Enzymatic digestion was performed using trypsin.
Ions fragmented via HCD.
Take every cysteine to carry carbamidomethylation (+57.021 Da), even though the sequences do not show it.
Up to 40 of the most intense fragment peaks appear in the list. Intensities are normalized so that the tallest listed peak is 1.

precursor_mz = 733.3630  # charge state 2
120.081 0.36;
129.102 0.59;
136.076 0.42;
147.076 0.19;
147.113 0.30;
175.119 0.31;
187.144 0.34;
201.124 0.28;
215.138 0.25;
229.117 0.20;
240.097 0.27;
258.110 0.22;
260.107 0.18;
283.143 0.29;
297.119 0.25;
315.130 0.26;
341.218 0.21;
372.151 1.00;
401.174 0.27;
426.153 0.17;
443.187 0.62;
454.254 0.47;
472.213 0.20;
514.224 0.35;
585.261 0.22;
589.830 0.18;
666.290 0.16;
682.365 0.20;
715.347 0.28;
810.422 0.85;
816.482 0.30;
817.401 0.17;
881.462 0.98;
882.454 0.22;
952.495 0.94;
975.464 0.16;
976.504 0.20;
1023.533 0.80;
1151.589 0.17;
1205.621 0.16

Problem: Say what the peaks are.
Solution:
y1: 175.119
y4: 454.254
y6: 682.365
y8: 810.422
y9: 881.462
y10: 952.495
y11: 1023.533
y13: 1151.589
b3: 258.110
b4: 315.130
b5: 372.151
b6: 443.187
b7: 514.224
b8: 585.261
b3-H2O: 240.097
b4-H2O: 297.119
LD-CO internal: 201.124
LD internal: 229.117

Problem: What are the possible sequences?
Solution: [+42.0106]-AGSGGAAAAGALDHAAR, probability 99%

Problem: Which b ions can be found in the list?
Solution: b3, b4, b5, b6, b7 and b8.